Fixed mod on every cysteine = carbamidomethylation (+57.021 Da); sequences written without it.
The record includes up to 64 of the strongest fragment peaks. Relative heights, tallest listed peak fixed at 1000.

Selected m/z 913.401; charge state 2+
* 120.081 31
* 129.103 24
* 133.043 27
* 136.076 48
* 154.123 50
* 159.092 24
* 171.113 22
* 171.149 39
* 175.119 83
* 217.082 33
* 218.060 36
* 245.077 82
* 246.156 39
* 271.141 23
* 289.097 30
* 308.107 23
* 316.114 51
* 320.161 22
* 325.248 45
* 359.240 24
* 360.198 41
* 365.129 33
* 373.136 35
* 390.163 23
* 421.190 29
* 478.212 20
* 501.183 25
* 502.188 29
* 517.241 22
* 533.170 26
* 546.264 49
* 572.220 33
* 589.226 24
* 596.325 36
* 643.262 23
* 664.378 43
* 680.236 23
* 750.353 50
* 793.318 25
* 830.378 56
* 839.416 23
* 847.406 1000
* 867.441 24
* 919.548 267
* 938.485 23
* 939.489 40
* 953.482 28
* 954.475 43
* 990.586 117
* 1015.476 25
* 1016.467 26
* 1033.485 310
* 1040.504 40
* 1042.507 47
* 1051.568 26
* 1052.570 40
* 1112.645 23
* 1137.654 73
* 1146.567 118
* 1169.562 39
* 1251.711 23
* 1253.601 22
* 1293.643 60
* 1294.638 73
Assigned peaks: y1 +R (175.119), y2 +A (246.156), y3 +N (360.198), y5 +GE (546.264), y7 +GF (750.353), y8 +P (847.406), y9 +W (1033.485), y9++ (517.241), y10 +L (1146.567), y11 +F (1293.643), b2 +DE (245.077), b3 +A (316.114), b4 +G (373.136), b5 +C (533.170), b6 +F (680.236), b7 +L (793.318), y8-NH3 (830.378), y9-H2O (1015.476), y9-NH3 (1016.467), a2 (217.082), int. GC (218.060), int. AGC (289.097), int. CF (308.107), int. GCF (365.129), int. CFL (421.190), int. GCFL (478.212), imm F (120.081), imm C(cam) (133.043), imm W (159.092), y11 iso1 (1294.638)
Sequences that fit:
#1 DEAGCFLWPGFGENAR [confident]
PTMs: only the fixed ones | Backbone bonds with an ion: 12 of 15 | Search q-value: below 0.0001 | Residues the ladder does not order: D1-E2, G10-F11, G12-E13

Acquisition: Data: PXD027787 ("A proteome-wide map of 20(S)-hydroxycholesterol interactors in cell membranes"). The sample was sourced from Mus musculus. Conditions of this sample: strain: NIH3T3; material: cell lysate; extract: biotinylated 20(S)-hydroxycholesterol probe pulldown. enzyme=trypsin. MS/MS fragmentation: HCD.